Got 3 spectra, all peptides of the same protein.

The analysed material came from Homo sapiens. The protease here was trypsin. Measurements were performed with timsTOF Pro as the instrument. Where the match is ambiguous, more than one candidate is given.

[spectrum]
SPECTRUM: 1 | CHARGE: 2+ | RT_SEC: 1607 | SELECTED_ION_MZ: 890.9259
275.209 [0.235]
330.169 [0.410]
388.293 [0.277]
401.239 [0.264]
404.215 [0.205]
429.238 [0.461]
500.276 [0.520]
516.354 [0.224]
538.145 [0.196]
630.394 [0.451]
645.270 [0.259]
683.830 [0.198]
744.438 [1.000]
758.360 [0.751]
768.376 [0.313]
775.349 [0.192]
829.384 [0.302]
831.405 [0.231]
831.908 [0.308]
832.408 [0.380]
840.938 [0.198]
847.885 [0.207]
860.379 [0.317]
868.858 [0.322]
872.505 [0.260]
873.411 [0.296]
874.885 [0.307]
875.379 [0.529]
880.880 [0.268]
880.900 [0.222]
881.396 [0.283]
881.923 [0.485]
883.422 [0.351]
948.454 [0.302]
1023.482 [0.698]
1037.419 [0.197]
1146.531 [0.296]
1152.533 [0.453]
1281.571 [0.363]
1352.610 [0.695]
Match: LTDVAEEC[Trioxidation]QNNQLKK (highly likely)
Matched peaks:
* 275.209 = y2
* 330.169 = b3
* 388.293 = y3
* 401.239 = a4
* 429.238 = b4
* 500.276 = b5
* 516.354 = y4
* 538.145 = internal EEC[Trioxidation]Q
* 630.394 = y5
* 744.438 = y6
* 758.360 = b7
* 775.349 = y13-NH3(2+)
* 872.505 = y7
* 881.923 = precursor-H2O(2+)
* 1023.482 = y8
* 1037.419 = b9
* 1152.533 = y9
* 1281.571 = y10
* 1352.610 = y11

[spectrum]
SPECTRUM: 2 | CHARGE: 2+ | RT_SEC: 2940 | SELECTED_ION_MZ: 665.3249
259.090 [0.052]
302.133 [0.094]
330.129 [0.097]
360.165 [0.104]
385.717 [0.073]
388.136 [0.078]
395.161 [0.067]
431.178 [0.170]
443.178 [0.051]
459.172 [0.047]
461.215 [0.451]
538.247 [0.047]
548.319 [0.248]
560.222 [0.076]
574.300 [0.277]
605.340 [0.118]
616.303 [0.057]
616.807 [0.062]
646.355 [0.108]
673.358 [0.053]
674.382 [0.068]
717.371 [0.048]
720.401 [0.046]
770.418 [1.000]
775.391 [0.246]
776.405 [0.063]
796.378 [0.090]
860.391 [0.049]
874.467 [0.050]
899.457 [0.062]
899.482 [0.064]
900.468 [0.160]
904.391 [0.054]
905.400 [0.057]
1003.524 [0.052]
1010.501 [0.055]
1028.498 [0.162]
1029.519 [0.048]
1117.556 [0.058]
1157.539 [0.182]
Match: TAEEEPVITHGF (almost certain)
Matched peaks:
* 259.090 = internal EE
* 302.133 = b3
* 330.129 = internal AEE
* 360.165 = y3
* 385.717 = y7(2+)
* 388.136 = internal EEE
* 431.178 = b4
* 459.172 = internal AEEE
* 461.215 = y4
* 548.319 = internal PVITH
* 560.222 = b5
* 574.300 = y5
* 605.340 = internal PVITHG
* 673.358 = y6
* 770.418 = y7
* 899.457 = y8
* 1010.501 = y9-H2O
* 1028.498 = y9
* 1157.539 = y10

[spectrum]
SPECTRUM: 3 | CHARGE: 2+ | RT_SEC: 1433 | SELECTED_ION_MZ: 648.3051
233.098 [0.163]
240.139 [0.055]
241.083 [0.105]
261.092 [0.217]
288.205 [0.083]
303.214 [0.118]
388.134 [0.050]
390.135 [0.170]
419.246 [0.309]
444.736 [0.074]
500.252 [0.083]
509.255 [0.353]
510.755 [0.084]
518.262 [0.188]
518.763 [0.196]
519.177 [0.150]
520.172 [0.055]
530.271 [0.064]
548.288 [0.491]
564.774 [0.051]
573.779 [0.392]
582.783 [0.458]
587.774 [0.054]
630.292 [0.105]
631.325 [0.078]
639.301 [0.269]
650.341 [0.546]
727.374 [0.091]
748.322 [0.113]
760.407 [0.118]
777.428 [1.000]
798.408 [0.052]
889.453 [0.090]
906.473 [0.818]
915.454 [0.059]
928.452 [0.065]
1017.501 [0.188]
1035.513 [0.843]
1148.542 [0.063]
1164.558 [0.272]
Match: MEEEKTEMIR (almost certain)
Matched peaks:
* 233.098 = a2
* 261.092 = b2
* 288.205 = y2
* 388.134 = internal EEE
* 390.135 = b3
* 419.246 = y3
* 444.736 = y7-H2O(2+)
* 509.255 = y8-H2O(2+)
* 518.262 = y8(2+)
* 518.763 = y8(2+) isotope
* 519.177 = b4
* 530.271 = y4-H2O
* 548.288 = y4
* 573.779 = y9-H2O(2+)
* 582.783 = y9(2+)
* 631.325 = y5-H2O
* 639.301 = precursor-H2O(2+)
* 748.322 = b6
* 760.407 = y6-NH3
* 777.428 = y6
* 889.453 = y7-NH3
* 906.473 = y7
* 1017.501 = y8-H2O
* 1035.513 = y8
* 1164.558 = y9

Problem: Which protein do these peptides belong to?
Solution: 1-phosphatidylinositol 4,5-bisphosphate phosphodiesterase beta-1 (PLCB1, Q9NQ66).

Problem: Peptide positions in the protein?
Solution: TAEEEPVITHGF (369-380), LTDVAEECQNNQLKK (1042-1056), MEEEKTEMIR (1091-1100).

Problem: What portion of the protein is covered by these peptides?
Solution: 3% of the sequence (37 out of 1216 residues).